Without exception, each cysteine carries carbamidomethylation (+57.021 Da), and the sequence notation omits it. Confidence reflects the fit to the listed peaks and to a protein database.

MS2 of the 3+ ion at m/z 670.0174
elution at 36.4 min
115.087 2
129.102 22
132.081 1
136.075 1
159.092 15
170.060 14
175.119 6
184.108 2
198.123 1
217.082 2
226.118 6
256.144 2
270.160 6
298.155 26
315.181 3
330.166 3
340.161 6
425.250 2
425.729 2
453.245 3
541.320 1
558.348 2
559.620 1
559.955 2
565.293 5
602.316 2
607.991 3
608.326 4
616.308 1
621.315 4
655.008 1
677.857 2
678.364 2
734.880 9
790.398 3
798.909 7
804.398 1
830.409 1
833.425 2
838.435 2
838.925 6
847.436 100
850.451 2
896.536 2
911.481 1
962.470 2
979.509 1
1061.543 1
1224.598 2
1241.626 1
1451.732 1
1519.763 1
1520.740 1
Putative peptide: WKPQNIYVEYENLRR (99%)
Mods: none
Formula: C92H138N26O25
Precursor mass error: -1.1 ppm
Annotation:
175.119: y1
558.348: y4
850.451: y6
425.729: y6(2+)
1241.626: y9
621.315: y9(2+)
677.857: y10(2+)
734.880: y11(2+)
798.909: y12(2+)
847.436: y13(2+)
565.293: y13(3+)
911.481: y14(2+)
607.991: y14(3+)
315.181: b2
541.320: y4-NH3
833.425: y6-NH3
962.470: y7-NH3
1061.543: y8-NH3
1224.598: y9-NH3
1451.732: y11-NH3
790.398: y12-NH3(2+)
838.435: y13-H2O(2+)
838.925: y13-NH3(2+)
298.155: b2-NH3
830.409: b13-H2O(2+)
198.123: internal-PQ-CO
226.118: internal-PQ
340.161: internal-PQN
453.245: internal-PQNI
616.308: internal-PQNIY
136.075: immonium Y
159.092: immonium W
608.326: y14(3+) isotope
678.364: y10(2+) isotope

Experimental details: Precursors were fragmented using HCD. The peptides are synthetic standards.